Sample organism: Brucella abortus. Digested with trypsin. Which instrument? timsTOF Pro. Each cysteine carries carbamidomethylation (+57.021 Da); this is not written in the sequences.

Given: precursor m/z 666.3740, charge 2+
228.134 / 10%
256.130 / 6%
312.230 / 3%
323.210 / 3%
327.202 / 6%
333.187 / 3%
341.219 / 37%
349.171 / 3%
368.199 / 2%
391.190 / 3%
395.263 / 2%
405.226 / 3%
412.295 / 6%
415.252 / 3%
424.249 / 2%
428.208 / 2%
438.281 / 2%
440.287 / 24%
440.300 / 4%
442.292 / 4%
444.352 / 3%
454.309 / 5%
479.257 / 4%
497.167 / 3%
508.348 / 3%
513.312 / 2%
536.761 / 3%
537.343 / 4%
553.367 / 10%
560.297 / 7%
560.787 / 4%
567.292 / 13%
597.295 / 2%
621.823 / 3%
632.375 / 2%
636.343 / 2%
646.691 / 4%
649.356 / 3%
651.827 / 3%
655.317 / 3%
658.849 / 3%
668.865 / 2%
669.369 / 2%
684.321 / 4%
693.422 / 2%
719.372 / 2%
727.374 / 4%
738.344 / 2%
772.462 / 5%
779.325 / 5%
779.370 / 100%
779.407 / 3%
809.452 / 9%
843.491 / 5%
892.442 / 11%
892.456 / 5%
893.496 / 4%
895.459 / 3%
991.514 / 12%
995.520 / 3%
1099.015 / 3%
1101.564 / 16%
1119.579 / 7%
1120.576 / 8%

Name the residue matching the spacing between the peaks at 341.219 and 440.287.
A difference of 99.068 is observed; it matches valine (V), residue mass 99.068.

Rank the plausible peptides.
LVQVLPDYAASR, secure, 99%

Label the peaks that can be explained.
779.370: y7+
341.219: b3+
440.287: b4+
1101.564: y10-H2O+
567.292: y5+
991.514: y9+
228.134: int(VQ)
553.367: b5+
1120.576: y10+ 13C
1119.579: y10+
560.297: y10++
327.202: int(VQV)
412.295: a4+
892.456: y8+
323.210: b3-H2O+
333.187: y3+

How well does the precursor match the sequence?
Referenced to the computed m/z of 666.3695, the error is +6.7 ppm.

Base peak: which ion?
The ion at m/z 779.370 is y7+, corresponding to the last 7 residues (PDYAASR), charge 1+.